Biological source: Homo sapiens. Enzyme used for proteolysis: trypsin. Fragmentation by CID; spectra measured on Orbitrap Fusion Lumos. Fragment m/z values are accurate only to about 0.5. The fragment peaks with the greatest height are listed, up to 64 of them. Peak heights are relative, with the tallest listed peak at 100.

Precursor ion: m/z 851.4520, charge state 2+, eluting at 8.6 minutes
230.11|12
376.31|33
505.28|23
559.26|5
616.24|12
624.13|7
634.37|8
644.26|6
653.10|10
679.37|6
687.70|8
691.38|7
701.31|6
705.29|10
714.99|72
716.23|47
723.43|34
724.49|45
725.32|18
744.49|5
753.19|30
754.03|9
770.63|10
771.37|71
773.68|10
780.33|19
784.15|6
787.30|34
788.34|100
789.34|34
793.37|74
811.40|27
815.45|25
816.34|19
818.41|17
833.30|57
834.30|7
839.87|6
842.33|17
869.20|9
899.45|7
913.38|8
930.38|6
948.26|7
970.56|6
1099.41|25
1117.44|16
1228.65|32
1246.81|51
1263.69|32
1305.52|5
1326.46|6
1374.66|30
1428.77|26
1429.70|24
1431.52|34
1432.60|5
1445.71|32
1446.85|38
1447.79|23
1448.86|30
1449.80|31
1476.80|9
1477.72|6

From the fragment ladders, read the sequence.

The uncharged mass of the precursor at m/z 851.4520 (2+) is 1700.889 Da.

y series, read from the C-terminus, starting from water plus a proton (19.018):
y1 376.31: +357.29 = K(+229.16)
y2 505.28: +128.97 = E
y3 634.37: +129.09 = E
y4 705.29: +70.92 = A
y5 833.30: +128.01 = Q
What is left from the last y ion to MH+: 868.60 = a stretch that the mass alone does not identify

Take a proton (1.007) as the start and read the b series from the N-terminus:
b? 869.20: +868.19 = a stretch that the mass alone does not identify
b? 1326.46: +457.26 = a stretch that the mass alone does not identify
What remains between the final b ion and the whole peptide (MH+, less water)? 357.43 = K(+229.16)

Combined: [868.19 Da]QAEEK[+229.1629]. These steps give only the mass of each gap.

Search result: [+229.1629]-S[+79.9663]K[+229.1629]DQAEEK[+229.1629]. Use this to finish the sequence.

- [+229.1629]-S[+79.9663]K[+229.1629]D: calculated 868.446, observed 868.19
Its calculated mass is 1700.895 Da, and the precursor gives 1700.889.

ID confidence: 99%
Peak identities: 376.31 = y_1+, 505.28 = y_2+, 616.24 = y_3-H2O+, 634.37 = y_3+, 705.29 = y_4+, 771.37 = b_3-H3PO4+, 815.45 = y_5-H2O+, 833.30 = y_5+, 834.30 = y_5+ isotope, 842.33 = precursor-H2O++, 869.20 = b_3+, 899.45 = b_4-H3PO4+, 930.38 = y_6-H2O+, 970.56 = b_5-H3PO4+, 1228.65 = b_7-H3PO4+, 1326.46 = b_7+